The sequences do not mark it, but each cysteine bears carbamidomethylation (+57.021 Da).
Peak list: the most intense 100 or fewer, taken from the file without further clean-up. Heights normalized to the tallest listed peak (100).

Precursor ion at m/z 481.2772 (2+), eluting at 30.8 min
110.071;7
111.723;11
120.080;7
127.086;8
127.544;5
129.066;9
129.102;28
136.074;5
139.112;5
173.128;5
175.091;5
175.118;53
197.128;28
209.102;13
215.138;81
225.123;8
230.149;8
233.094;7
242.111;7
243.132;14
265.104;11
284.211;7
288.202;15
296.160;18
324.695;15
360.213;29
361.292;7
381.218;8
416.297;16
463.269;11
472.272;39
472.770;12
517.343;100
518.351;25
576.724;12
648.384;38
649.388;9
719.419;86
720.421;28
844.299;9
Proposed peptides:
  ELAMTKLR	0.99
Theoretical neutral mass: 960.5426 Da; Precursor mass error: -2.9 ppm; Matched intensity: 74%; Cleavages seen: 6 of 7; Species: Homo sapiens; Neutral mass: 960.540 Da; Order not shown by the fragments: E1-L2
Fragment annotation:
ion	m/z
y4	517.34
y6	719.42
a2	215.14
y1	175.12
precursor-H2O^2	472.27
y5	648.38
y6^2	360.21
y6 M+1	720.42
y4 M+1	518.35
b3-H2O	296.16
y3	416.30
y2	288.20
y5^2	324.70
b2	243.13
precursor-H2O^2 M+1	472.77
y5 M+1	649.39
b2-H2O	225.12
TK internal	230.15
MT internal	233.09

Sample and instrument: Sampled organism(s): Homo sapiens. The digest was prepared with trypsin. Fragmentation was done with HCD.